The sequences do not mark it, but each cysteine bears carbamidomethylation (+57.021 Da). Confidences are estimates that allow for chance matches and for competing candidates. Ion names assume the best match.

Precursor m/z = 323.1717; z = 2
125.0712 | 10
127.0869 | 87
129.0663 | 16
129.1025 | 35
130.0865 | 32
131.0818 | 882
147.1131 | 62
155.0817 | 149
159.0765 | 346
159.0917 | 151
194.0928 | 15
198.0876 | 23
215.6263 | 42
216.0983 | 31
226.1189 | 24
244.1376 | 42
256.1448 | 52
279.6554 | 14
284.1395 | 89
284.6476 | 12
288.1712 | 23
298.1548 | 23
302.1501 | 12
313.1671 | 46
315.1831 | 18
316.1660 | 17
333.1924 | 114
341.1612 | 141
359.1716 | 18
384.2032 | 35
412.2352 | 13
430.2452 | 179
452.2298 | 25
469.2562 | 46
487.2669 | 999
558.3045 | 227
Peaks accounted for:
| m/z | ion |
|---|---|
| 127.0869 | internal GP-CO |
| 129.0663 | internal AG |
| 129.1025 | y1-H2O |
| 130.0865 | y1-NH3 |
| 131.0818 | a2 |
| 147.1131 | y1 |
| 155.0817 | internal GP |
| 159.0765 | b2 |
| 159.0917 | Imm-W |
| 198.0876 | b3-H2O |
| 216.0983 | b3 |
| 226.1189 | internal AGP |
| 244.1376 | y4^2 |
| 256.1448 | internal PW-CO |
| 279.6554 | y5^2 |
| 284.1395 | internal PW |
| 315.1831 | y2-H2O |
| 316.1660 | y2-NH3 |
| 333.1924 | y2 |
| 341.1612 | internal GPW |
| 412.2352 | y3-H2O |
| 430.2452 | y3 |
| 469.2562 | y4-H2O |
| 487.2669 | y4 |
| 558.3045 | y5 |
Proposed peptide: SAGPWK (confidence 0.99)
Modified residues: none
Monoisotopic mass: 644.3282 Da
Organism: Homo sapiens
Order taken from the database: none

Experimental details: The specimen is from Homo sapiens. Proteins were digested with trypsin. Method used for fragmentation: HCD.